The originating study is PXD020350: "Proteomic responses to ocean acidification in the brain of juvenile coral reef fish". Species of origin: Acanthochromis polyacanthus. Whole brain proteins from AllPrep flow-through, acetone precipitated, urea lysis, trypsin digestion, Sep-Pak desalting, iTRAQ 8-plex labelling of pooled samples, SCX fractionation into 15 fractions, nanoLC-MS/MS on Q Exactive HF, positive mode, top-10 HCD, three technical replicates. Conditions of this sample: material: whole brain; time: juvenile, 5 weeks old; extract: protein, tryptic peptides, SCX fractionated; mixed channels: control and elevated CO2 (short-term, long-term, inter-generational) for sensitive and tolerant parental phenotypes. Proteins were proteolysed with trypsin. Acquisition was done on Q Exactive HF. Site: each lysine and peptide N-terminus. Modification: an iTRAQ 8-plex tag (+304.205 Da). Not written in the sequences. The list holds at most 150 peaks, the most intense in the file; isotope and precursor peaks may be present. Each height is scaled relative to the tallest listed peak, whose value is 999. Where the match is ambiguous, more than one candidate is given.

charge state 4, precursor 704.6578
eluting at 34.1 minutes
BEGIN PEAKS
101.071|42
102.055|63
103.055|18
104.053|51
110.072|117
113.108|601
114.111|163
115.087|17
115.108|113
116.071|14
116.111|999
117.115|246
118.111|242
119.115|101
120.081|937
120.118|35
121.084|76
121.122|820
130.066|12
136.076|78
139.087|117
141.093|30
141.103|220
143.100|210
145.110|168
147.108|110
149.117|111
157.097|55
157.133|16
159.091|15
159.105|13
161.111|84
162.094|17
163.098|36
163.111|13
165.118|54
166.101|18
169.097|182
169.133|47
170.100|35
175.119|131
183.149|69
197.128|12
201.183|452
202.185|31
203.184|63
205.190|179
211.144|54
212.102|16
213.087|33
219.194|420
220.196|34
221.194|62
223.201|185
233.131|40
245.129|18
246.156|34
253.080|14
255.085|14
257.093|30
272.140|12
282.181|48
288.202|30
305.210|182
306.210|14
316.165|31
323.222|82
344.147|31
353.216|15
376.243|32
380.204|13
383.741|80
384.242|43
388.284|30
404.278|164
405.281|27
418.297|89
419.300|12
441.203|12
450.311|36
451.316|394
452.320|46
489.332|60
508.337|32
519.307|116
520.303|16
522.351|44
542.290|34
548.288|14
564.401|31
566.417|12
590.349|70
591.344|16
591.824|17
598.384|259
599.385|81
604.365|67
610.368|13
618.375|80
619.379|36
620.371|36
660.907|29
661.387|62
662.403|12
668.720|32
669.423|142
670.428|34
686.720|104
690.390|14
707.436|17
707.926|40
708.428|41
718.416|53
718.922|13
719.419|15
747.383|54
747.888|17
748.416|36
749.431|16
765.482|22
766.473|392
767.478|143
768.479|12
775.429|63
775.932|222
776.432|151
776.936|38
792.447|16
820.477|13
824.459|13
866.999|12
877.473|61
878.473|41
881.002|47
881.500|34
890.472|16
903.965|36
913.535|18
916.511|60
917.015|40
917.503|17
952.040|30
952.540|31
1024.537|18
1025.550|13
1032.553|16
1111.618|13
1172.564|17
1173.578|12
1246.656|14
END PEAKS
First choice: VDAANKLDDPLAAFPAFK (confidence 99%)
Modified residues: only the fixed ones
Precursor error: -1.0 ppm
Intensity explained: 51%
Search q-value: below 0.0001
Protein match: N-alpha-acetyltransferase 40 (A0A3Q1FJ56)
Taxon: Acanthochromis polyacanthus
Order not fixed by the main ion series: none
Annotated peaks: 113.108 reporter ion; 114.111 reporter ion; 115.108 reporter ion; 116.111 reporter ion; 117.115 reporter ion; 118.111 reporter ion; 119.115 reporter ion; 120.118 reporter ion; 121.122 reporter ion; 282.181 internal-PLA; 305.210 cleaved tag; 306.210 cleaved tag isotope; 316.165 internal-AFP; 344.147 internal-LDD; 353.216 internal-PLAA; 383.741 y4 2+; 384.242 y4 2+ isotope; 404.278 b1; 405.281 b1 isotope; 451.316 y1; 452.320 y1 isotope; 519.307 b2; 590.349 b3; 598.384 y2; 599.385 y2 isotope; 604.365 b6 2+; 660.907 b7 2+; 661.387 b4; 669.423 y3; 670.428 y3 isotope; 718.416 b8 2+; 718.922 b8 2+ isotope; 719.419 b8 2+ 2nd isotope; 748.416 y11 2+; 766.473 y4; 767.478 y4 isotope; 768.479 y4 2nd isotope; 775.429 b5; 775.932 b9 2+; 776.432 b9 2+ isotope; 776.936 b9 2+ 2nd isotope; 824.459 b10 2+; 881.002 b11 2+; 881.500 b11 2+ isotope; 913.535 y5; 916.511 b12 2+; 917.015 b12 2+ isotope; 952.040 b13 2+; 952.540 b13 2+ isotope